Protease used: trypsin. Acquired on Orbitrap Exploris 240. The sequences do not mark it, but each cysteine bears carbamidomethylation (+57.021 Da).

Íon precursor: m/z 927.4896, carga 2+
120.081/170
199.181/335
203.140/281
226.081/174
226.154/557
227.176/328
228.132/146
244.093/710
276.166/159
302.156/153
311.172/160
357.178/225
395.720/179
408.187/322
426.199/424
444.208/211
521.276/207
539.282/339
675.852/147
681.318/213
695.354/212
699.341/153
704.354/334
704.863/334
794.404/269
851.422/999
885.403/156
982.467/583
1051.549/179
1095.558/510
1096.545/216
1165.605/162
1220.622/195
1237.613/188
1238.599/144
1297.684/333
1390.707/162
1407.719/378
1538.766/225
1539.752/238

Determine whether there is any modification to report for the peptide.
The answer is no.

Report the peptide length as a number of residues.
Length: 17 residues.

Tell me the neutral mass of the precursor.
That works out to 1852.965 Da: (m/z − 1.00728) × 2.

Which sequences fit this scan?
ENISLPKPDNELGMLLA - confident

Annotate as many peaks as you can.
- 203.140: y2
- 1297.684: y12
- 244.093: b2
- 357.178: b3
- 444.208: b4
- 1237.613: b11
- 675.852: b12(2+)
- 1407.719: b13
- 704.354: b13(2+)
- 1538.766: b14
- 226.081: b2-18
- 426.199: b4-18
- 539.282: b5-18
- 1390.707: b13-17
- 695.354: b13-18(2+)
- 302.156: internal LGM
- 681.318: internal PKPDNE

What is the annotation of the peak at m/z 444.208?
m/z 444.208 is labelled b4, which refers to the first 4 residues (ENIS), charge 1+.

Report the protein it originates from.
Biotin carboxylase (lpg1829, Q5ZUG9, Legionella pneumophila), residues 467 to 483.

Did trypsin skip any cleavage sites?
Count: 0.

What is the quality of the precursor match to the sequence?
The error is +2.3 ppm, given a calculated m/z of 927.4875.